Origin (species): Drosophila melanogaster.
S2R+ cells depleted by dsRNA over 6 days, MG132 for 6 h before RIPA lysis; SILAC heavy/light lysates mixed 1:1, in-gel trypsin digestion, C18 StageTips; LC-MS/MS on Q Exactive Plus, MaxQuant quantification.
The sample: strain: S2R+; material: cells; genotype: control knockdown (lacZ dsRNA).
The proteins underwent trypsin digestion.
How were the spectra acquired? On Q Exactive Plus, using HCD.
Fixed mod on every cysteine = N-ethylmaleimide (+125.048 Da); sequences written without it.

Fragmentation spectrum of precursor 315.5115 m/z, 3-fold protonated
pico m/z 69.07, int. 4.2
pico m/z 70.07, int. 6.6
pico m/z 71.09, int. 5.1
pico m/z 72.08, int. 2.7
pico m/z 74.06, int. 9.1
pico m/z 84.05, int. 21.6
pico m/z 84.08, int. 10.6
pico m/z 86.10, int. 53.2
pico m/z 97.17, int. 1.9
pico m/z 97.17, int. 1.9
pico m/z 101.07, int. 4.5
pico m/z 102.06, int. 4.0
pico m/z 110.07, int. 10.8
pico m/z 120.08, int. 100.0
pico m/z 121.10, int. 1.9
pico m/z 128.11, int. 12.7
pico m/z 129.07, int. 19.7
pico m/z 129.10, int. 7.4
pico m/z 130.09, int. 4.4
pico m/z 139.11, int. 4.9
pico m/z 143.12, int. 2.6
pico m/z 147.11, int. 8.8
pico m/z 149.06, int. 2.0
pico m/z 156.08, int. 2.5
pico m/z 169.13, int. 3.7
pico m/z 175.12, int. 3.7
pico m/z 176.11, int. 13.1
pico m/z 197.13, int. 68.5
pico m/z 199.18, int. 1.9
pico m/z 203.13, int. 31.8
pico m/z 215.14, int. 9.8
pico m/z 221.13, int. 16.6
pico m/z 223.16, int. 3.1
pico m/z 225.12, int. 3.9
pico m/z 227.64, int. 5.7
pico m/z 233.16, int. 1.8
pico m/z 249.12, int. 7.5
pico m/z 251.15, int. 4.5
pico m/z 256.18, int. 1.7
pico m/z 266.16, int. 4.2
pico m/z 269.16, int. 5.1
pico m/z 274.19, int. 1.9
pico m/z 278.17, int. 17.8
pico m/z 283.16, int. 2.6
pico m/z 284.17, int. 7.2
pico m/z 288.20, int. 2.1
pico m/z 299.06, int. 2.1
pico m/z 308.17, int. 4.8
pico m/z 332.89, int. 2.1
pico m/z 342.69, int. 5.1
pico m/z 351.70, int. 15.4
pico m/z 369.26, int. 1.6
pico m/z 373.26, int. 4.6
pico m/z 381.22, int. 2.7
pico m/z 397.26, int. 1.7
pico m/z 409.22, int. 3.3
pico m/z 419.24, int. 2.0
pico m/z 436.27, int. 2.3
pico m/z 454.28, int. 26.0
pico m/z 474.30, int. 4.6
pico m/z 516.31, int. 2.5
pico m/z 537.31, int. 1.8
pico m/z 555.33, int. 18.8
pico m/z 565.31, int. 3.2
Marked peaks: y1 +K 147.11; y1^2 74.06; y2 +H 284.17; y3 +L 397.26; y4 +G 454.28; y4^2 227.64; y5 +T 555.33; y5^2 278.17; y6^2 +F 351.70; y1-H2O 129.10; y1-NH3 130.09; y2-H2O 266.16; y4-H2O 436.27; y5-H2O 537.31; y5-H2O^2 269.16; y6-H2O^2 342.69; b2-H2O 225.12; a1 102.06; a2 215.14; int FT-CO 221.13; int LH-CO 223.16; int FT 249.12; int LH 251.15; int GLH 308.17; int TGLH 409.22; immonium E-H2O 84.05; immonium K-NH3 84.08; immonium L/I 86.10; immonium H 110.07; immonium F 120.08
Potential peptides:
1) EIFTGLHK 99%
Modifications: none; Precursor error: -0.0 ppm; Backbone bonds with an ion: 6 of 7; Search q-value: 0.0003